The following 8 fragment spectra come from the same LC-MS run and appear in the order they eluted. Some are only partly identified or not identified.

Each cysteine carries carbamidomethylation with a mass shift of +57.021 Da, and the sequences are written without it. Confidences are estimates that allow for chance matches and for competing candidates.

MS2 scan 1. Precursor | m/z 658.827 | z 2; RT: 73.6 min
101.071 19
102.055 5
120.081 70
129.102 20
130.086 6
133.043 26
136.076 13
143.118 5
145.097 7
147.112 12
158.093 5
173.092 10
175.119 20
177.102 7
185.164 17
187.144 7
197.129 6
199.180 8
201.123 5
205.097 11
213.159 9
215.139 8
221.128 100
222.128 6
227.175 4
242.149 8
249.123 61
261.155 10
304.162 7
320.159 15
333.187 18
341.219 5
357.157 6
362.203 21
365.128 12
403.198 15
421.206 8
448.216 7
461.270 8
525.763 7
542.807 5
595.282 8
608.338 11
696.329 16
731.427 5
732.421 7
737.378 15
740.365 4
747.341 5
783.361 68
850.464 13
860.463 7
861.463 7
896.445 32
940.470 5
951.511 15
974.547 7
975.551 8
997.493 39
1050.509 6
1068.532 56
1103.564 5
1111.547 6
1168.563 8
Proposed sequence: TFATLSTFDSAR (confidence 0.99)
Calculated mass: 1315.6408 Da
Matched intensity: 62%
Observed mass: 1315.639 Da
Peak assignments:
101.071 19 ?
102.055 5 ?
120.081 70 Imm-F
129.102 20 ?
130.086 6 ?
133.043 26 ?
136.076 13 ?
143.118 5 ?
145.097 7 internal AT-CO
147.112 12 ?
158.093 5 y(1)-NH3+
173.092 10 internal AT
175.119 20 y(1)+
177.102 7 ?
185.164 17 ?
187.144 7 internal TL-CO
197.129 6 internal TL-H2O
199.180 8 ?
201.123 5 internal LS
205.097 11 ?
213.159 9 ?
215.139 8 internal TL
221.128 100 a(2)+
222.128 6 a(2)+ iso1
227.175 4 ?
242.149 8 ?
249.123 61 b(2)+
261.155 10 ?
304.162 7 ?
320.159 15 b(3)+
333.187 18 y(3)+
341.219 5 ?
357.157 6 ?
362.203 21 ?
365.128 12 ?
403.198 15 b(4)-H2O+
421.206 8 b(4)+
448.216 7 y(4)+
461.270 8 ?
525.763 7 y(10)-H2O++
542.807 5 ?
595.282 8 y(5)+
608.338 11 ?
696.329 16 y(6)+
731.427 5 ?
732.421 7 ?
737.378 15 ?
740.365 4 ?
747.341 5 ?
783.361 68 y(7)+
850.464 13 ?
860.463 7 ?
861.463 7 ?
896.445 32 y(8)+
940.470 5 ?
951.511 15 ?
974.547 7 ?
975.551 8 ?
997.493 39 y(9)+
1050.509 6 y(10)-H2O+
1068.532 56 y(10)+
1103.564 5 ?
1111.547 6 ?
1168.563 8 ?

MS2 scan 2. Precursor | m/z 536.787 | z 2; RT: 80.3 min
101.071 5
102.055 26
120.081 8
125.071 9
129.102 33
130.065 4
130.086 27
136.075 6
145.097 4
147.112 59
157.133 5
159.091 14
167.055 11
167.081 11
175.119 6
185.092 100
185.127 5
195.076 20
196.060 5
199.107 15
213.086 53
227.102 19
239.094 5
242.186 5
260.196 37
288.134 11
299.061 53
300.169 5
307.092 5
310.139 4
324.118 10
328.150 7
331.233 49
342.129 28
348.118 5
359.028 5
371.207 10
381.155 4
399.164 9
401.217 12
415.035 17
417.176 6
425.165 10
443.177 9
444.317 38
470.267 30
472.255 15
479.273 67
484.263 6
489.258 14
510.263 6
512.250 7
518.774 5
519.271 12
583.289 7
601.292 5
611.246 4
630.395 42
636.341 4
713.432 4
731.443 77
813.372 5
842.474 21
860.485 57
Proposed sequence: DPETWLALK (confidence 0.99)
Calculated mass: 1071.5601 Da
Matched intensity: 80%
Species: Marchantia polymorpha
Observed mass: 1071.559 Da
Peak assignments:
101.071 5 ?
102.055 26 Imm-E
120.081 8 ?
125.071 9 ?
129.102 33 y(1)-H2O+
130.065 4 ?
130.086 27 y(1)-NH3+
136.075 6 ?
145.097 4 ?
147.112 59 y(1)+
157.133 5 internal LA-CO
159.091 14 Imm-W
167.055 11 ?
167.081 11 ?
175.119 6 ?
185.092 100 a(2)+
185.127 5 internal LA
195.076 20 b(2)-H2O+
196.060 5 ?
199.107 15 internal PE-CO
213.086 53 b(2)+
227.102 19 internal PE
239.094 5 ?
242.186 5 y(2)-H2O+
260.196 37 y(2)+
288.134 11 internal TW
299.061 53 ?
300.169 5 internal WL
307.092 5 ?
310.139 4 internal PET-H2O
324.118 10 b(3)-H2O+
328.150 7 internal PET
331.233 49 y(3)+
342.129 28 b(3)+
348.118 5 ?
359.028 5 ?
371.207 10 internal WLA
381.155 4 ?
399.164 9 internal ETW-H2O
401.217 12 internal TWL
415.035 17 ?
417.176 6 internal ETW
425.165 10 b(4)-H2O+
443.177 9 b(4)+
444.317 38 y(4)+
470.267 30 y(8)-H2O++
472.255 15 internal TWLA
479.273 67 y(8)++
484.263 6 ?
489.258 14 ?
510.263 6 ?
512.250 7 ?
518.774 5 ?
519.271 12 ?
583.289 7 ?
601.292 5 ?
611.246 4 b(5)-H2O+
630.395 42 y(5)+
636.341 4 ?
713.432 4 y(6)-H2O+
731.443 77 y(6)+
813.372 5 b(7)+
842.474 21 y(7)-H2O+
860.485 57 y(7)+

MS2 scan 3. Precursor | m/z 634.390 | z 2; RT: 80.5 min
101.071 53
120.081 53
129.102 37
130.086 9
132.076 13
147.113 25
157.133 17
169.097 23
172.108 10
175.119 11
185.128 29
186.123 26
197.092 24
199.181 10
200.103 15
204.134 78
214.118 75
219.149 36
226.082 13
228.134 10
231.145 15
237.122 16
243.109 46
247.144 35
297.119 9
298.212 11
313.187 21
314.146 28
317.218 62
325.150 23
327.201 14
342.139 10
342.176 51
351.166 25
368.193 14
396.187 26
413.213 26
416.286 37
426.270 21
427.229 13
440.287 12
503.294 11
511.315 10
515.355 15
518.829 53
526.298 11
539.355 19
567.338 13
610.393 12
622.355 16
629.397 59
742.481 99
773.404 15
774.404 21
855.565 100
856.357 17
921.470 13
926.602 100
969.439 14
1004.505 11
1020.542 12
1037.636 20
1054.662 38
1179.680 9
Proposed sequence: NVQGLILNVLGK (confidence 0.70); or NVGQLILNVLGK (confidence 0.05)
Two adjacent residues could be the other way round.
Observed mass: 1266.765 Da
Peak assignments, assuming the first:
101.071 53 Imm-Q
120.081 53 ?
129.102 37 y(1)-H2O+
130.086 9 y(1)-NH3+
132.076 13 ?
147.113 25 y(1)+
157.133 17 ?
169.097 23 ?
172.108 10 ?
175.119 11 ?
185.128 29 ?
186.123 26 a(2)+
197.092 24 b(2)-NH3+
199.181 10 ?
200.103 15 ?
204.134 78 y(2)+
214.118 75 b(2)+
219.149 36 ?
226.082 13 ?
228.134 10 ?
231.145 15 ?
237.122 16 ?
243.109 46 ?
247.144 35 ?
297.119 9 ?
298.212 11 ?
313.187 21 ?
314.146 28 ?
317.218 62 y(3)+
325.150 23 b(3)-NH3+
327.201 14 internal LNV
342.139 10 ?
342.176 51 b(3)+
351.166 25 ?
368.193 14 ?
396.187 26 ?
413.213 26 ?
416.286 37 y(4)+
426.270 21 ?
427.229 13 ?
440.287 12 internal ILNV
503.294 11 ?
511.315 10 ?
515.355 15 ?
518.829 53 ?
526.298 11 ?
539.355 19 ?
567.338 13 ?
610.393 12 ?
622.355 16 ?
629.397 59 ?
742.481 99 ?
773.404 15 ?
774.404 21 ?
855.565 100 ?
856.357 17 ?
921.470 13 ?
926.602 100 y(9)+
969.439 14 ?
1004.505 11 ?
1020.542 12 ?
1037.636 20 y(10)-NH3+
1054.662 38 y(10)+
1179.680 9 ?

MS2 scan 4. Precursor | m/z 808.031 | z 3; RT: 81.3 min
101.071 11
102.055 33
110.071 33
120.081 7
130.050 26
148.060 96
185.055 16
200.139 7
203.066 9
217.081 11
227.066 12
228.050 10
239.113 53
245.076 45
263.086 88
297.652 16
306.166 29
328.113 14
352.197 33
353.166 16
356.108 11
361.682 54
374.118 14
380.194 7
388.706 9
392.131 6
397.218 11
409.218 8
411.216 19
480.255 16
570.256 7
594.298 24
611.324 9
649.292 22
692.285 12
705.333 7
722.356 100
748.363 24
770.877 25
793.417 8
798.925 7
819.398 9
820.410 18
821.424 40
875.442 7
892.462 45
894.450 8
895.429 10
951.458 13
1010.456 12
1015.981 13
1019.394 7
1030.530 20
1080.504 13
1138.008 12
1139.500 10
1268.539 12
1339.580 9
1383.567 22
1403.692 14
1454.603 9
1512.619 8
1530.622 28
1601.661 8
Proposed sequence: THIGANQVAPDDLAHVFDEEDE (confidence 0.99)
Calculated mass: 2421.0721 Da
Matched intensity: 76%
Observed mass: 2421.071 Da
Peak assignments:
101.071 11 Imm-Q
102.055 33 Imm-E
110.071 33 Imm-H
120.081 7 Imm-F
130.050 26 y(1)-H2O+
148.060 96 y(1)+
185.055 16 ?
200.139 7 ?
203.066 9 ?
217.081 11 ?
227.066 12 ?
228.050 10 ?
239.113 53 b(2)+
245.076 45 y(2)-H2O+
263.086 88 y(2)+
297.652 16 b(6)++
306.166 29 ?
328.113 14 internal PDD
352.197 33 b(3)+
353.166 16 b(7)-NH3++
356.108 11 ?
361.682 54 b(7)++
374.118 14 y(3)-H2O+
380.194 7 ?
388.706 9 ?
392.131 6 y(3)+
397.218 11 ?
409.218 8 b(4)+
411.216 19 b(8)++
480.255 16 b(5)+
570.256 7 ?
594.298 24 b(6)+
611.324 9 ?
649.292 22 internal PDDLAH
692.285 12 ?
705.333 7 b(7)-NH3+
722.356 100 b(7)+
748.363 24 ?
770.877 25 b(15)++
793.417 8 ?
798.925 7 ?
819.398 9 ?
820.410 18 b(16)++
821.424 40 b(8)+
875.442 7 b(9)-NH3+
892.462 45 b(9)+
894.450 8 ?
895.429 10 ?
951.458 13 b(18)++
1010.456 12 ?
1015.981 13 b(19)++
1019.394 7 y(8)+
1030.530 20 ?
1080.504 13 b(20)++
1138.008 12 b(21)++
1139.500 10 ?
1268.539 12 ?
1339.580 9 ?
1383.567 22 ?
1403.692 14 b(14)+
1454.603 9 ?
1512.619 8 y(13)-H2O+
1530.622 28 y(13)+
1601.661 8 y(14)+

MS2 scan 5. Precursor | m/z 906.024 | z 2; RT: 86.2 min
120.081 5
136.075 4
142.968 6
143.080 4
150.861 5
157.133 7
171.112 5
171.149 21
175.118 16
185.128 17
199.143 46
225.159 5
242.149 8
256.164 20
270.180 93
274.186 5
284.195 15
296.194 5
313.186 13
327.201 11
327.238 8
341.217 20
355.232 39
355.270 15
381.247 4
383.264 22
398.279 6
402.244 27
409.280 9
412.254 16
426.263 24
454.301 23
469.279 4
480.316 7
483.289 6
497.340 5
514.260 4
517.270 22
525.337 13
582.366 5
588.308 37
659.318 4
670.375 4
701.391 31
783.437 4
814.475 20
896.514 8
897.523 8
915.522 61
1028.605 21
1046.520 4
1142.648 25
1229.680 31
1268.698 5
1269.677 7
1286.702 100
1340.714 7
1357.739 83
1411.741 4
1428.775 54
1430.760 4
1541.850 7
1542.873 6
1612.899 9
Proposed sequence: VVALAAGSNITLLADQVR (confidence 0.99)
Calculated mass: 1810.0312 Da
Matched intensity: 85%
Observed mass: 1810.033 Da
Peak assignments:
120.081 5 ?
136.075 4 ?
142.968 6 ?
143.080 4 internal AA
150.861 5 ?
157.133 7 internal AL-CO
171.112 5 internal VA
171.149 21 a(2)+
175.118 16 y(1)+
185.128 17 internal AL
199.143 46 b(2)+
225.159 5 ?
242.149 8 ?
256.164 20 internal ALA
270.180 93 b(3)+
274.186 5 y(2)+
284.195 15 internal VAL
296.194 5 ?
313.186 13 internal LAAG
327.201 11 internal ALAA
327.238 8 ?
341.217 20 ?
355.232 39 internal VALA
355.270 15 a(4)+
381.247 4 ?
383.264 22 b(4)+
398.279 6 ?
402.244 27 y(3)+
409.280 9 ?
412.254 16 ?
426.263 24 ?
454.301 23 b(5)+
469.279 4 ?
480.316 7 ?
483.289 6 ?
497.340 5 a(6)+
514.260 4 ?
517.270 22 y(4)+
525.337 13 b(6)+
582.366 5 ?
588.308 37 y(5)+
659.318 4 ?
670.375 4 ?
701.391 31 y(6)+
783.437 4 b(9)+
814.475 20 y(7)+
896.514 8 b(10)+
897.523 8 b(10)+ iso1
915.522 61 y(8)+
1028.605 21 y(9)+
1046.520 4 ?
1142.648 25 y(10)+
1229.680 31 y(11)+
1268.698 5 y(12)-H2O+
1269.677 7 y(12)-NH3+
1286.702 100 y(12)+
1340.714 7 y(13)-NH3+
1357.739 83 y(13)+
1411.741 4 y(14)-NH3+
1428.775 54 y(14)+
1430.760 4 ?
1541.850 7 y(15)+
1542.873 6 ?
1612.899 9 y(16)+

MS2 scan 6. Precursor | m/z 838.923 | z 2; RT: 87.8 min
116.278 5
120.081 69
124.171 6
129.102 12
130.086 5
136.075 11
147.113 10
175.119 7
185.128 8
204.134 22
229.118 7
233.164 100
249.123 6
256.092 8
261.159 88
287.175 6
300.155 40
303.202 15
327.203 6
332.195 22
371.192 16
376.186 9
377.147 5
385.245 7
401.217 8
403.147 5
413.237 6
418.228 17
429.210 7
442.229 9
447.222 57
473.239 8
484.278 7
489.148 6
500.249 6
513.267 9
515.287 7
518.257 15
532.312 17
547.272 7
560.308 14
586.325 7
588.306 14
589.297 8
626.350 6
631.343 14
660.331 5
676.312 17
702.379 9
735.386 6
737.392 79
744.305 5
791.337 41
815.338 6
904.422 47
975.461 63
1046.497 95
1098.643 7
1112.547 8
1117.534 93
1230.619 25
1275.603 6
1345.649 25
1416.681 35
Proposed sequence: FLADLAAAIDEEDVGK (confidence 0.99)
Calculated mass: 1675.8305 Da
Matched intensity: 77%
Species: Marchantia polymorpha
Observed mass: 1675.831 Da
Peak assignments:
116.278 5 ?
120.081 69 Imm-F
124.171 6 ?
129.102 12 y(1)-H2O+
130.086 5 y(1)-NH3+
136.075 11 ?
147.113 10 y(1)+
175.119 7 ?
185.128 8 internal LA
204.134 22 y(2)+
229.118 7 internal DL
233.164 100 a(2)+
249.123 6 ?
256.092 8 ?
261.159 88 b(2)+
287.175 6 ?
300.155 40 internal LAD
303.202 15 y(3)+
327.203 6 internal LAAA
332.195 22 b(3)+
371.192 16 internal ADLA
376.186 9 ?
377.147 5 ?
385.245 7 ?
401.217 8 ?
403.147 5 ?
413.237 6 internal LADL
418.228 17 y(4)+
429.210 7 b(4)-H2O+
442.229 9 ?
447.222 57 b(4)+
473.239 8 ?
484.278 7 ?
489.148 6 internal DEED
500.249 6 ?
513.267 9 ?
515.287 7 ?
518.257 15 ?
532.312 17 a(5)+
547.272 7 y(5)+
560.308 14 b(5)+
586.325 7 ?
588.306 14 ?
589.297 8 ?
626.350 6 ?
631.343 14 b(6)+
660.331 5 ?
676.312 17 y(6)+
702.379 9 b(7)+
735.386 6 ?
737.392 79 ?
744.305 5 ?
791.337 41 y(7)+
815.338 6 ?
904.422 47 y(8)+
975.461 63 y(9)+
1046.497 95 y(10)+
1098.643 7 ?
1112.547 8 ?
1117.534 93 y(11)+
1230.619 25 y(12)+
1275.603 6 ?
1345.649 25 y(13)+
1416.681 35 y(14)+

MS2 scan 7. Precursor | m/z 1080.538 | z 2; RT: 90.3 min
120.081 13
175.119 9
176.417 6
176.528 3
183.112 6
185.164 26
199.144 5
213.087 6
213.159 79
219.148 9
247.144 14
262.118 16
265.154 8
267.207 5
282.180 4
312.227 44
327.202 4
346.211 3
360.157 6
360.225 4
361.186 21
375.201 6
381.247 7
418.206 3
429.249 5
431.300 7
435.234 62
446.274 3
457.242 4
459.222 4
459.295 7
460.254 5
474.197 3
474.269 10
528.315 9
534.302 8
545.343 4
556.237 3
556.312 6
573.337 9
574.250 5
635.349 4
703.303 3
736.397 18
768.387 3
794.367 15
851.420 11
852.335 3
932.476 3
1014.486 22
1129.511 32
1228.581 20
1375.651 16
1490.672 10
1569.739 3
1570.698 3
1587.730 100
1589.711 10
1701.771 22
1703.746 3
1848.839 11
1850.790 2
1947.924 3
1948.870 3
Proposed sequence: IVVFNPDFVDYDTTVPYR (confidence 0.99)
Calculated mass: 2159.0575 Da
Matched intensity: 85%
Observed mass: 2159.061 Da
Peak assignments:
120.081 13 Imm-F
175.119 9 y(1)+
176.417 6 ?
176.528 3 ?
183.112 6 ?
185.164 26 a(2)+
199.144 5 internal VV
213.087 6 internal PD
213.159 79 b(2)+
219.148 9 internal VF-CO
247.144 14 internal VF
262.118 16 internal FN
265.154 8 ?
267.207 5 ?
282.180 4 ?
312.227 44 b(3)+
327.202 4 ?
346.211 3 internal VVF
360.157 6 internal PDF
360.225 4 ?
361.186 21 internal VFN
375.201 6 ?
381.247 7 ?
418.206 3 y(3)-NH3+
429.249 5 ?
431.300 7 a(4)+
435.234 62 y(3)+
446.274 3 ?
457.242 4 ?
459.222 4 internal PDFV
459.295 7 b(4)+
460.254 5 internal VVFN
474.197 3 internal FNPD
474.269 10 ?
528.315 9 ?
534.302 8 y(4)+
545.343 4 a(5)+
556.237 3 ?
556.312 6 b(5)-NH3+
573.337 9 b(5)+
574.250 5 internal PDFVD
635.349 4 y(5)+
703.303 3 ?
736.397 18 y(6)+
768.387 3 b(7)-NH3+
794.367 15 y(13)++
851.420 11 y(7)+
852.335 3 ?
932.476 3 ?
1014.486 22 y(8)+
1129.511 32 y(9)+
1228.581 20 y(10)+
1375.651 16 y(11)+
1490.672 10 y(12)+
1569.739 3 ?
1570.698 3 y(13)-NH3+
1587.730 100 y(13)+
1589.711 10 ?
1701.771 22 y(14)+
1703.746 3 ?
1848.839 11 y(15)+
1850.790 2 ?
1947.924 3 ?
1948.870 3 ?

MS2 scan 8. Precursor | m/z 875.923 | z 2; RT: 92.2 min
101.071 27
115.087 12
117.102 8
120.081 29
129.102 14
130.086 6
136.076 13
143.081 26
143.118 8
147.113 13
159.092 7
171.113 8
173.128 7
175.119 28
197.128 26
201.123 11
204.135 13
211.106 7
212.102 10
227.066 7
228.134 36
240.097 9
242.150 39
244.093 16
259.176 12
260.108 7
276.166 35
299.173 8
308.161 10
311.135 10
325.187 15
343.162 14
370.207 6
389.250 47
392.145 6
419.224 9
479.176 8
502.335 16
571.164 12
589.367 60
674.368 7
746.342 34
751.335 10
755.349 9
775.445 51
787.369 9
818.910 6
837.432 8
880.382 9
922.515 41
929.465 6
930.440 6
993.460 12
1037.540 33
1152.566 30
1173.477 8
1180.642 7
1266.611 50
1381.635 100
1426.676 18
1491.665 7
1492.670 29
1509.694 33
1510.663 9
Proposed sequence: AAVQDNDDFWSLLTR (confidence 0.99)
Calculated mass: 1749.8322 Da
Matched intensity: 72%
Species: Marchantia polymorpha
Observed mass: 1749.831 Da
Peak assignments:
101.071 27 Imm-Q
115.087 12 a(2)+
117.102 8 ?
120.081 29 Imm-F
129.102 14 ?
130.086 6 ?
136.076 13 ?
143.081 26 b(2)+
143.118 8 internal AV-CO
147.113 13 ?
159.092 7 Imm-W
171.113 8 internal AV
173.128 7 internal SL-CO
175.119 28 y(1)+
197.128 26 ?
201.123 11 internal SL
204.135 13 ?
211.106 7 ?
212.102 10 ?
227.066 7 ?
228.134 36 internal VQ
240.097 9 ?
242.150 39 b(3)+
244.093 16 internal QD
259.176 12 ?
260.108 7 ?
276.166 35 y(2)+
299.173 8 internal AVQ
308.161 10 ?
311.135 10 ?
325.187 15 ?
343.162 14 internal VQD
370.207 6 b(4)+
389.250 47 y(3)+
392.145 6 ?
419.224 9 ?
479.176 8 ?
502.335 16 y(4)+
571.164 12 ?
589.367 60 y(5)+
674.368 7 ?
746.342 34 y(12)-H2O++
751.335 10 ?
755.349 9 y(12)++
775.445 51 y(6)+
787.369 9 ?
818.910 6 ?
837.432 8 ?
880.382 9 ?
922.515 41 y(7)+
929.465 6 ?
930.440 6 ?
993.460 12 ?
1037.540 33 y(8)+
1152.566 30 y(9)+
1173.477 8 ?
1180.642 7 ?
1266.611 50 y(10)+
1381.635 100 y(11)+
1426.676 18 ?
1491.665 7 ?
1492.670 29 y(12)-NH3+
1509.694 33 y(12)+
1510.663 9 ?

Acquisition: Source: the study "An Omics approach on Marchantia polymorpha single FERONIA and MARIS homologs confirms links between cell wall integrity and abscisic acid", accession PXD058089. The material is from Marchantia polymorpha. Sample details: run type: fraction series; material: thallus with rhizoids; pooled conditions: Tak-1, Tak-2, Mpfer-1, Mpmri-1; extract: strong cation exchange fractionation; fraction: SCX fraction 7. The peptides result from digestion with trypsin. Tandem mass spectra were obtained on Q Exactive Plus by means of HCD fragmentation.